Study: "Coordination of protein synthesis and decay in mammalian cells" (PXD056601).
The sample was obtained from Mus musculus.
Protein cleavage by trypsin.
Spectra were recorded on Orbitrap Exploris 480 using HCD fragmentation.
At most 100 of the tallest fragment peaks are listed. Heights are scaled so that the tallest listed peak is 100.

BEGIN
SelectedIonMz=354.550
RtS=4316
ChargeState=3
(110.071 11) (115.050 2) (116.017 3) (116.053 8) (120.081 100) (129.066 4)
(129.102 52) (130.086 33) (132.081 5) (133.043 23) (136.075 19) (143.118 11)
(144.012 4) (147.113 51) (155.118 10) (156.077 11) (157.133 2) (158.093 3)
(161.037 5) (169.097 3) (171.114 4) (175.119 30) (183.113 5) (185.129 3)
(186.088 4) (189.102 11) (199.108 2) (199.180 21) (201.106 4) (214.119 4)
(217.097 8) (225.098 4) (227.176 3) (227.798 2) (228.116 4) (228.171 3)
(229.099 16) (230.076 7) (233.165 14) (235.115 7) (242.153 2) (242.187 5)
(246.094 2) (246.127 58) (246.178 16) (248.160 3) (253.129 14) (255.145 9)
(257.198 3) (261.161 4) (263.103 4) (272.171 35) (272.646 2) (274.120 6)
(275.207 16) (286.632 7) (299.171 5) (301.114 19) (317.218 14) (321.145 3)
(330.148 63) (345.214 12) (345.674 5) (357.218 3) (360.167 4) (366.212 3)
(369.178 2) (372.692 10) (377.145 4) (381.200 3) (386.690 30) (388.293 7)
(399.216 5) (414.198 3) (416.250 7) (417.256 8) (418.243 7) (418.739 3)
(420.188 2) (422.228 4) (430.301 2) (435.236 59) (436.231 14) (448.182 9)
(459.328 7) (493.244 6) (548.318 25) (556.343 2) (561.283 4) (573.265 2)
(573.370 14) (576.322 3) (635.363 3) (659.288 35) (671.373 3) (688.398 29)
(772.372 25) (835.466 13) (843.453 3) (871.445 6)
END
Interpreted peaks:
Imm-F	120.081
y1-H2O	129.102
y1-NH3	130.086
y1	147.113
a2	199.180
b2	227.176
y2-H2O	257.198
y2	275.207
int NAI	299.171
int DNA	301.114
int FDN	377.145
y3	388.293
int DNAI	414.198
int FDNA	448.182
y4	459.328
y5-NH3	556.343
y5	573.370
y6-NH3	671.373
y6	688.398
y7	835.466
Assignment: ILFDNAIKK - 99%
Molecular formula: C50H84N12O13; Share of listed intensity explained: 33%; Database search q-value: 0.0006; From protein: Asparagine synthetase [glutamine-hydrolyzing] (Asns, Q61024); Neutral mass: 1060.628 Da; Residues the ladder does not order: none
Probable second peptide in the scan: SHRYDLVNLAVK, 4+, precursor 354.45. Ions: b2 225.098, y3 317.218, b3 381.200, y4 430.301, b5 659.288, b6 772.372, b7 871.445